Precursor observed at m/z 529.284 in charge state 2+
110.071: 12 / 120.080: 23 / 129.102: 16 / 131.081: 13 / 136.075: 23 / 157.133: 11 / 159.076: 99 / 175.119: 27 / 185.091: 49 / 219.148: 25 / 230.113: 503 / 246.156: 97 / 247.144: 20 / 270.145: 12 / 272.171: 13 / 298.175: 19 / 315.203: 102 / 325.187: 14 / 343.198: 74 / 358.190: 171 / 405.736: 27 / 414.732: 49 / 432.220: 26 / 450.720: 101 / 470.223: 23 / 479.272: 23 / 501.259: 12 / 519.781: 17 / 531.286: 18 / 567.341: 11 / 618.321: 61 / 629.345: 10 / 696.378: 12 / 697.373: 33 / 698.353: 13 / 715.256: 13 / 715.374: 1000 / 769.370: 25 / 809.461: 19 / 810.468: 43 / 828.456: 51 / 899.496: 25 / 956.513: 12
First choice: TGALPSVADAR (near certain)
Mods: none
Calculated monoisotopic mass: 1056.5564 Da
Matched intensity: 83%
Bonds covered: 9 of 10
Termini: one end was not made by the enzyme
Order not fixed by the main ion series: A8-D9
Identified fragments:
a2	131.08
b2	159.08
y1	175.12
internal PS	185.09
b3	230.11
y2	246.16
internal LPS	298.18
a4	315.20
b4-H2O	325.19
b4	343.20
y7^2	358.19
y8^2	414.73
y4	432.22
internal PSVAD	470.22
y5	531.29
y6	618.32
y7-NH3	698.35
y7	715.37
y8	828.46
y9	899.50
y10	956.51

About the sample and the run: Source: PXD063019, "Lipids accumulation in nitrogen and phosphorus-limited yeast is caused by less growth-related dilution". Species listed for the study: Yarrowia lipolytica and Rhodotorula toruloides. Sample details: strain: IFO0880; material: cells; method: label-free data-dependent acquisition, Orbitrap Fusion Lumos. Protein digestion was performed with trypsin. Fragmentation mode: HCD.